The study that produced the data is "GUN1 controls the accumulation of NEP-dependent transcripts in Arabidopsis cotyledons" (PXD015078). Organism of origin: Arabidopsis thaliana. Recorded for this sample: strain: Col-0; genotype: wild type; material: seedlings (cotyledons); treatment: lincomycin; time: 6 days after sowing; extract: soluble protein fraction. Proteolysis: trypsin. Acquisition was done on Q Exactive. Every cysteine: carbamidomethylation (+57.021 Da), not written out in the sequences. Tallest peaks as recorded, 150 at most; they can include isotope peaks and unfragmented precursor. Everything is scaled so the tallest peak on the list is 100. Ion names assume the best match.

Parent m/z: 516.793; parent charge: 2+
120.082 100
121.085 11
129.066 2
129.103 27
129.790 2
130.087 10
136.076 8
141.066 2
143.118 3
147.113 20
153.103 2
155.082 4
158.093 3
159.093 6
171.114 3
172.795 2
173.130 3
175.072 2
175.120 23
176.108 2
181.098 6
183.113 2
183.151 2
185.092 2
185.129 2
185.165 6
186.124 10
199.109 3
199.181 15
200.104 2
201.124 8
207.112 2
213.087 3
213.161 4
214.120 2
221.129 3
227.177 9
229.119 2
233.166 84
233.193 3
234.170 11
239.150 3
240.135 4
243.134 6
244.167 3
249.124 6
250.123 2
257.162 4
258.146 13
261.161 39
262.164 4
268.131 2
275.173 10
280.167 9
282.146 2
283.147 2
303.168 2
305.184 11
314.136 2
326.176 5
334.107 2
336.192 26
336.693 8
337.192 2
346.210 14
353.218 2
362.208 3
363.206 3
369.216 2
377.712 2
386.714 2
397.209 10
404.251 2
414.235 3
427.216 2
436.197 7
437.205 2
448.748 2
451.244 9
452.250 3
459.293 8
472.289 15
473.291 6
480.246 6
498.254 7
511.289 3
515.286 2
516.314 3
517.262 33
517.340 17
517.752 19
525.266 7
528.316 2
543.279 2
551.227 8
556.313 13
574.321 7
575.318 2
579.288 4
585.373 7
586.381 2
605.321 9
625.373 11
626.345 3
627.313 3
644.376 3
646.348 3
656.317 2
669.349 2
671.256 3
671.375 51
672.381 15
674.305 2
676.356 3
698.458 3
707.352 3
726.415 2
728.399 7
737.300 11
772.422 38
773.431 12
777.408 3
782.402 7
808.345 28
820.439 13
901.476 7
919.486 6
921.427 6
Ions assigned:
- y1 +K, 147.113
- y2 +Q, 275.173
- y3 +A, 346.210
- y4 +L, 459.293
- y5 +S(+27.99), 574.321
- y6 +P, 671.375
- y6++, 336.192
- y7 +T, 772.422
- y7++, 386.714
- y8 +F, 919.486
- b2 +LF, 261.161
- b3 +T, 362.208
- y1-H2O, 129.103
- y1-NH3, 130.087
- y2-H2O, 257.162
- y2-NH3, 258.146
- y5-H2O, 556.313
- y7-H2O++, 377.712
- y8-H2O, 901.476
- y8-H2O++, 451.244
- a2, 233.166
- int TP-CO, 171.114
- int TP-H2O, 181.098
- int PS(+27.99)-CO, 185.092
- int LA, 185.129
- int TP, 199.109
- int AQ, 200.104
- int S(+27.99)L-CO, 201.124
- int PS(+27.99), 213.087
- int FT-CO, 221.129
- int S(+27.99)L, 229.119
- int FT, 249.124
- int TPS(+27.99), 314.136
- int PS(+27.99)LA, 397.209
- int PS(+27.99)LAQ, 525.266
- Imm-F, 120.082
- Imm-F 13C, 121.085
- a2 13C, 234.170
- b2 13C, 262.164
- y6++ 13C, 336.693
- y6++ 13C2, 337.192
- y6 13C, 672.381
- y7 13C, 773.431
Possible peptides:
1) LFTPS(+27.99)LAQK, good
PTMs: formylation on S5
Chemical formula: C48H77N11O14
Theoretical neutral mass: 1031.5651 Da
Share of listed intensity explained: 57%
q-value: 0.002
Order not shown by the fragments: none